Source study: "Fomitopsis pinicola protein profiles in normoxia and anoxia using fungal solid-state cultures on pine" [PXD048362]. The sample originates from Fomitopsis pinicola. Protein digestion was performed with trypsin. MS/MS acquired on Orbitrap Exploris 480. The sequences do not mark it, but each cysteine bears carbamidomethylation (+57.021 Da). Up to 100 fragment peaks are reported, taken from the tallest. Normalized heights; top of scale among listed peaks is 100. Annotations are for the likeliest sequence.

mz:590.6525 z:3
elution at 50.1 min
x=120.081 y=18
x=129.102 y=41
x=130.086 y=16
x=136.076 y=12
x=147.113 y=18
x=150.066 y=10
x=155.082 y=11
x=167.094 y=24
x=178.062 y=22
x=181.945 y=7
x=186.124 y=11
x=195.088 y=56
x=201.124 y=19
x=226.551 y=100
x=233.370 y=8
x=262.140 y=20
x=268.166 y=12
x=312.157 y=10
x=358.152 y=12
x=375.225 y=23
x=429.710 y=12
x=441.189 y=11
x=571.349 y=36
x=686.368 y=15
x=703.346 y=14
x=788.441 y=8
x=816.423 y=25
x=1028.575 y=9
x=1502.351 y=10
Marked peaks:
| m/z | ion |
|---|---|
| 147.113 | y1 |
| 262.140 | y2 |
| 375.225 | y3 |
| 571.349 | y5 |
| 686.368 | y6 |
| 788.441 | y14++ |
| 195.088 | b2 |
| 358.152 | b3 |
| 429.710 | b8++ |
| 129.102 | y1-H2O |
| 130.086 | y1-NH3 |
| 441.189 | b4-H2O |
| 167.094 | a2 |
| 186.124 | int(GK) |
| 201.124 | int(TV) |
| 312.157 | int(DPV) |
| 136.076 | immonium Y |
Sequence: GHYTVGKDLIDPVLDK (near certain, 99%)
Mods: none | Calculated mass: 1768.9359 Da | Precursor error: -0.2 ppm | Explained intensity: 58% | Cleavages seen: 8 of 15 | Neutral mass: 1768.936 Da | Residues whose order the peaks leave open: G1-H2, T4-D8, P12-V13